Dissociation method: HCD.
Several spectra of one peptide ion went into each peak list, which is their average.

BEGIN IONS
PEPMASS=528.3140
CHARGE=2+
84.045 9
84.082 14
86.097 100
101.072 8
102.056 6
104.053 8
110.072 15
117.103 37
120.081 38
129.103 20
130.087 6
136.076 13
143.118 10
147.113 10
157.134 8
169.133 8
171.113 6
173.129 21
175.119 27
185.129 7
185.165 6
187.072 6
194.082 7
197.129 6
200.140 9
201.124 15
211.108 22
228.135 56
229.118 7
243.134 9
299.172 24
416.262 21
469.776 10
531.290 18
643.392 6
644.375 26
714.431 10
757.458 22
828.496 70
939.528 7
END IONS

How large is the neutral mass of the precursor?
Take the m/z, subtract 1.00728, multiply what remains by 2, and you get 1054.613 Da.

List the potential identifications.
1. VQALLDQLR (prob. 99%)

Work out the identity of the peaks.
86.097  imm L/I
828.496  y7+
228.135  b2+
175.119  y1+
644.375  y5+
299.172  b3+
211.108  b2-NH3+
757.458  y6+
416.262  y3+
531.290  y4+
201.124  internal-LD-CO
469.776  y8-H2O++
84.045  imm Q-NH3
200.140  a2+
101.072  imm Q
157.134  internal-AL-CO
229.118  internal-LD
939.528  y8-NH3+
185.129  internal-AL

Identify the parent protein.
Protein-L-isoaspartate O-methyltransferase (pcm, P0A7A5), residues 6 to 14.